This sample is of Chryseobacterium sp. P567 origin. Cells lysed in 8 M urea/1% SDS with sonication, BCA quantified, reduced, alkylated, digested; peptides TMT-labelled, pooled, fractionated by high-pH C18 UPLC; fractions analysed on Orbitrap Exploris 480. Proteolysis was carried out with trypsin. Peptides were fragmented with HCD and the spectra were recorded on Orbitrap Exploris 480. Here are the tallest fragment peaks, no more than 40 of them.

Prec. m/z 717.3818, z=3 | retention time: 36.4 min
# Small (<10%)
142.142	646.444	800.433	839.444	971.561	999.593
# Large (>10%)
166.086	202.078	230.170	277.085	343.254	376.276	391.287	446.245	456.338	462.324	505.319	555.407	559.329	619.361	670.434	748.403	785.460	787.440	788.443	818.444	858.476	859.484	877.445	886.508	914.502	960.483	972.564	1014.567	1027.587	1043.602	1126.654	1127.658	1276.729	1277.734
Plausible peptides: {"[+229.1629]-ILVDDELVM[+15.9949]EENEK[+229.1629]": 0.99}
Error: +0.3 ppm | Matched intensity: 64% | Precursor neutral mass: 2149.124 Da | Order not fixed by the main ion series: none
Labelled peaks:
ion	m/z
tag ion	230.170
internal M[+15.9949]E	277.085
b1	343.254
y1	376.276
b2	456.338
y2	505.319
b3	555.407
y3	619.361
b4	670.434
y4	748.403
b5	785.460
y5	877.445
a6	886.508
b6	914.502
y6-CH4SO	960.483
a7	999.593
b7	1027.587
b8	1126.654
b8 isotope	1127.658